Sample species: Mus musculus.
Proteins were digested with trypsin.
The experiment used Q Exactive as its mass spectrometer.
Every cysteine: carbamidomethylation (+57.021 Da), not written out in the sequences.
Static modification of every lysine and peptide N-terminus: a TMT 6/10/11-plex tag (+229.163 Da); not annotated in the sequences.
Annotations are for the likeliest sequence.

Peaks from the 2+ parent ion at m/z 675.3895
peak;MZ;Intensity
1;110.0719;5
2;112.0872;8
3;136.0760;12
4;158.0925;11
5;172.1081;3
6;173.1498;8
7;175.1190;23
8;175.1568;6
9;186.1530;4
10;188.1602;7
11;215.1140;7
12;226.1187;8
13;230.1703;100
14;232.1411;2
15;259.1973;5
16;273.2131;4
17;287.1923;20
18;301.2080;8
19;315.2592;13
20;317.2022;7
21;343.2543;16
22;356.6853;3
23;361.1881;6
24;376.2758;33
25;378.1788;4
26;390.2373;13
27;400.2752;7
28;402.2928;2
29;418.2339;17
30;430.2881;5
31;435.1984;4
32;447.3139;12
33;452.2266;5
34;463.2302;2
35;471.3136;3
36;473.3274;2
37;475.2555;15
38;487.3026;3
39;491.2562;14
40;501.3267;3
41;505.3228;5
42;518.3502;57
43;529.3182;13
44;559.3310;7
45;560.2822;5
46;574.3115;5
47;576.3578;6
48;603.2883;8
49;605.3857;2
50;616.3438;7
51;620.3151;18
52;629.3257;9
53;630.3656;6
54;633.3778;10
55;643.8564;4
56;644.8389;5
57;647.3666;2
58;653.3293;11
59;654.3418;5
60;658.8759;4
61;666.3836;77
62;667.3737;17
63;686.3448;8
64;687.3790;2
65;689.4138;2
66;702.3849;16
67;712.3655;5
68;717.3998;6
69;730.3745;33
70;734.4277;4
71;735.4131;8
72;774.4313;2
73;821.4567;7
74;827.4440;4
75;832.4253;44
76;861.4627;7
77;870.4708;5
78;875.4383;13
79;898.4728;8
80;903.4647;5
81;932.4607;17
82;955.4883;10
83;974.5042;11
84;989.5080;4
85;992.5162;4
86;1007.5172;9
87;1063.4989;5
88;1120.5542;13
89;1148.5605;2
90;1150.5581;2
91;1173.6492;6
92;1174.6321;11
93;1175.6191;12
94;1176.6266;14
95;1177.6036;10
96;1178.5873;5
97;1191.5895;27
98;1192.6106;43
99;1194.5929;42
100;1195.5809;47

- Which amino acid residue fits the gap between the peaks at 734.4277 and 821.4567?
  For a gap of 87.0290, the match is serine (S), with residue mass 87.0320.

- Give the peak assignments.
  y(1) +K 376.2758; y(2) +A 447.3139; y(3) +A 518.3502; y(4) +N(deam) 633.3778; y(5) +T 734.4277; y(6) +S 821.4567; y(8) +GE 1007.5172; b(1) +L 343.2543; b(2) +G 400.2752; b(3) +E 529.3182; b(4) +S 616.3438; b(5) +T 717.3998; b(6) +N(deam) 832.4253; b(7) +A 903.4647; b(8) +A 974.5042; y(2)-NH3 430.2881; y(8)-H2O 989.5080; a(1) 315.2592; a(3) 501.3267; precursor-H2O++ 666.3836; intact tag 230.1703

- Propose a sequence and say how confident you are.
  LGESTN(deam)AAK
Certainty: 99%
Alternative assignments: none

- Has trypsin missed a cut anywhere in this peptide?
  None present.

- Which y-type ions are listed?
  y1, y2, y3, y4, y5, y6 and y8.

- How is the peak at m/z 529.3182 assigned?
  That's b(3) at m/z 529.3182, in other words the first 3 residues (LGE), charge 1+.